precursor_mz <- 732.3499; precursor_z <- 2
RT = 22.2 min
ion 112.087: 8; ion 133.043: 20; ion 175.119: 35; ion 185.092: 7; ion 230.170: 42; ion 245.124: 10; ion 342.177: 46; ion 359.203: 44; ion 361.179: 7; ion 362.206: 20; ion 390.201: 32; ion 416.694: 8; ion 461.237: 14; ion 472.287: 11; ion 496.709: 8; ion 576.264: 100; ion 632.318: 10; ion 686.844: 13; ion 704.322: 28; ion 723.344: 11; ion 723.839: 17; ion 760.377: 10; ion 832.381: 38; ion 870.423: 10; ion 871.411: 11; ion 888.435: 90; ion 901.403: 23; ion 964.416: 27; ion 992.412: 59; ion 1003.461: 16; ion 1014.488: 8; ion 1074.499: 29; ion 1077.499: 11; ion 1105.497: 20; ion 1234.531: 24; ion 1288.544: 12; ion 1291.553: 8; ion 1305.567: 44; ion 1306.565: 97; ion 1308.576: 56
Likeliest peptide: [TMT6plex]-C[Carbamidomethyl]ADQQC[Carbamidomethyl]IPSR (confidence 0.99)
Molecular formula: C55[13C]4H99N18[15N]O20S2
Monoisotopic mass: 1462.6860 Da
Mass error: -0.5 ppm
Intensity explained: 72%
Cleavages seen: 8 of 9
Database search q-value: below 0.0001
Taxon: Mus musculus
Neutral mass: 1462.685 Da
What each peak is:
ion 112.087: 8 Imm-R-NH3; ion 133.043: 20 Imm-C(cam); ion 175.119: 35 y1; ion 185.092: 7 internal PS; ion 230.170: 42 whole tag; ion 245.124: 10 y2-NH3; ion 342.177: 46 y3-NH3; ion 359.203: 44 y3; ion 361.179: 7 unassigned; ion 362.206: 20 a1; ion 390.201: 32 b1; ion 416.694: 8 unassigned; ion 461.237: 14 b2; ion 472.287: 11 y4; ion 496.709: 8 unassigned; ion 576.264: 100 b3; ion 632.318: 10 y5; ion 686.844: 13 unassigned; ion 704.322: 28 b4; ion 723.344: 11 parent-H2O²⁺; ion 723.839: 17 parent-NH3²⁺; ion 760.377: 10 y6; ion 832.381: 38 b5; ion 870.423: 10 y7-H2O; ion 871.411: 11 y7-NH3; ion 888.435: 90 y7; ion 901.403: 23 unassigned; ion 964.416: 27 a6; ion 992.412: 59 b6; ion 1003.461: 16 y8; ion 1014.488: 8 unassigned; ion 1074.499: 29 y9; ion 1077.499: 11 a7; ion 1105.497: 20 b7; ion 1234.531: 24 unassigned; ion 1288.544: 12 unassigned; ion 1291.553: 8 unassigned; ion 1305.567: 44 unassigned; ion 1306.565: 97 unassigned; ion 1308.576: 56 unassigned

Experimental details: The sample is from Mus musculus. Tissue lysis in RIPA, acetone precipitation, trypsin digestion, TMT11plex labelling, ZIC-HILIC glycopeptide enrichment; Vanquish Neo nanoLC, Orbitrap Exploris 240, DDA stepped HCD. Sample conditions: strain: C57BL/6N; sex: male and female mixed in TMT set. The peptides come from proteins digested with trypsin. Instrument used: Orbitrap Exploris 240. Fragmentation used: HCD.